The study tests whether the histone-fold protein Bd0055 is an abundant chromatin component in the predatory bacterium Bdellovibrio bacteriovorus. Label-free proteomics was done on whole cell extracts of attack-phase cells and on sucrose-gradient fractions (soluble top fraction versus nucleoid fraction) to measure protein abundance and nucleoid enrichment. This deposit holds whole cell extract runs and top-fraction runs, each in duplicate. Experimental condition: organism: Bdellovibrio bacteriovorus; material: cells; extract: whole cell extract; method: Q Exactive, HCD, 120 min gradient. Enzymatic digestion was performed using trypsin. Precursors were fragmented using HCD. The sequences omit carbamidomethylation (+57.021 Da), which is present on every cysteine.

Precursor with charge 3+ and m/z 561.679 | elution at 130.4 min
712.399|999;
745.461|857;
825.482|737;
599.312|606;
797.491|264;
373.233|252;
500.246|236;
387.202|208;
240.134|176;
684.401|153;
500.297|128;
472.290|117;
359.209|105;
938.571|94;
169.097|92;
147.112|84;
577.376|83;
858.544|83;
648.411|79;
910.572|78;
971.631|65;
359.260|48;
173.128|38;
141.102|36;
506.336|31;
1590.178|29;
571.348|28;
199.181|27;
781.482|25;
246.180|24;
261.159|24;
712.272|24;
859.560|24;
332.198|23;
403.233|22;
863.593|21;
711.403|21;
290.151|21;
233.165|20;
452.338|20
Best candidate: REVDVILLPAAFLVK (confidence 99%)
PTMs: none
Calculated mass: 1682.0131 Da
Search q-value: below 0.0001
Protein: Amidohydrolase (B9G79_13835, A0A1Z3NAS8)
Residues: 170-184
Stretches of unproven order: R1-D4
What each peak is: b6+ at 712.399; y7+ at 745.461; b7+ at 825.482; b5+ at 599.312; a7+ at 797.491; y7++ at 373.233; b4+ at 500.246; internal PAAF at 387.202; internal PAA at 240.134; a6+ at 684.401; b8+ at 938.571; internal PA at 169.097; y1+ at 147.112; y5+ at 577.376; y8+ at 858.544; y6+ at 648.411; a8+ at 910.572; y9+ at 971.631; y3+ at 359.260; internal PA-CO at 141.102; y4+ at 506.336; y2+ at 246.180; internal FL at 261.159; internal AFL at 332.198; internal AAFL at 403.233; internal AAF at 290.151; internal FL-CO at 233.165